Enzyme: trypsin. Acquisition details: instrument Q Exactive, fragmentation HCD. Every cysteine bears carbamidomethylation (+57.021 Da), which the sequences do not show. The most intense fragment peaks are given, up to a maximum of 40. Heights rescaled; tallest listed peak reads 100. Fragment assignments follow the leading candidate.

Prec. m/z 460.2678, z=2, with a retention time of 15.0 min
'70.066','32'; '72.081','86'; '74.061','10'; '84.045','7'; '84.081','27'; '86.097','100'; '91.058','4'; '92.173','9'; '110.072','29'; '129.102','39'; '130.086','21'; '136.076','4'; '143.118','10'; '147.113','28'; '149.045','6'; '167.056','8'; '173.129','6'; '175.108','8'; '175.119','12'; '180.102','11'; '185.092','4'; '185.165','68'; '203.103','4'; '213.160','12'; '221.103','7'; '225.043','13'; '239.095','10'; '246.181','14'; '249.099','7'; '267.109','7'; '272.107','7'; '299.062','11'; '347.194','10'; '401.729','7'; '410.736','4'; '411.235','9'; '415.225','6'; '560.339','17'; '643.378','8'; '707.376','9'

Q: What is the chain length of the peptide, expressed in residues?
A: A total of 9 residues.

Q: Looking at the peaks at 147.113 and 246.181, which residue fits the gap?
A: A gap of 99.068 fits valine (V), residue mass 99.068.

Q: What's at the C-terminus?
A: Lysine, K.

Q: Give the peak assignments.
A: 72.081: imm V; 74.061: imm T; 84.081: imm K-NH3; 86.097: imm L/I; 129.102: y1-H2O; 130.086: y1-NH3; 147.113: y1; 185.165: a2; 213.160: b2; 246.181: y2; 401.729: y8-H2O++; 410.736: y8++; 560.339: y6; 643.378: y7-CH4SO; 707.376: y7

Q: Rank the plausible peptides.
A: VLM[Oxidation]TAAAVK (confident, 99%)

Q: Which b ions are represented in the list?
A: b2.

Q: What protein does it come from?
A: Large ribosomal subunit protein uL4 (rplD, B6EPS6), residues 185 to 193.